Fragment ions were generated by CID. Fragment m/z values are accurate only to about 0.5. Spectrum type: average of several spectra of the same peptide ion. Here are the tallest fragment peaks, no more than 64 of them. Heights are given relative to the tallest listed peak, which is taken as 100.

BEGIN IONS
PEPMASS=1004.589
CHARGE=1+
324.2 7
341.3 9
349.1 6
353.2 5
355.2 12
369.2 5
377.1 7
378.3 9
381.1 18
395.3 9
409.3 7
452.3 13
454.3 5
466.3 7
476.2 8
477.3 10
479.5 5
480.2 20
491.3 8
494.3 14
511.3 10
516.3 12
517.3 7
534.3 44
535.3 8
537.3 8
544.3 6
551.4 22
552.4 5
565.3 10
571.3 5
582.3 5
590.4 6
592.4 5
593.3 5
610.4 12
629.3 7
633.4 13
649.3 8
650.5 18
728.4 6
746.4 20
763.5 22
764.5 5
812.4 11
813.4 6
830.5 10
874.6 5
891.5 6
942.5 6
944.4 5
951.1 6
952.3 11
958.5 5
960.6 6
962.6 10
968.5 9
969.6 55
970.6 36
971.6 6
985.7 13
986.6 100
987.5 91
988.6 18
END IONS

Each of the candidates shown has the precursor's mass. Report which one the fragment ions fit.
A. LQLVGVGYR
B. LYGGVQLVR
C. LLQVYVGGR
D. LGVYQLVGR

A. The counts of b and y ions that match are 11 for A, 3 for B, 6 for C and 2 for D.

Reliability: 99%
Peak annotations:
mz,ion
986.6,parent-H2O
534.3,y5-NH3
763.5,y7
551.4,y5
746.4,y7-NH3
494.3,y4
633.4,y6-NH3
355.2,b3
610.4,b6
812.4,b8-H2O
477.3,y4-NH3
830.5,b8
511.3,b5
395.3,y3
535.3,y5-NH3 isotope
813.4,b8-H2O isotope
764.5,y7 isotope
592.4,b6-H2O
552.4,y5 isotope